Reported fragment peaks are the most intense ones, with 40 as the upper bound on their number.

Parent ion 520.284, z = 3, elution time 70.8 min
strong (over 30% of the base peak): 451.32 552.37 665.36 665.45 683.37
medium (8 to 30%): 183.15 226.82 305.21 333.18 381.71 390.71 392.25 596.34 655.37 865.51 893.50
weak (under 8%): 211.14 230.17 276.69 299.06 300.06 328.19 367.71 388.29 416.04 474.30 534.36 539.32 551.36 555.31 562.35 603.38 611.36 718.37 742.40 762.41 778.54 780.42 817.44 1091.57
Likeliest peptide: [TMTpro]-YSYVMHLVSR 0.90
PTMs: a TMTpro tag on the N-terminus
Precursor neutral mass: 1557.830 Da
Stretches of unproven order: L7-R10
Marked peaks: 305.21 = cleaved tag | 474.30 = y4 | 555.31 = b2 | 611.36 = y5 | 718.37 = b3 | 742.40 = y6 | 817.44 = b4 | 1091.57 = y9

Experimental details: Protease used: trypsin. MS used: Orbitrap Fusion Lumos.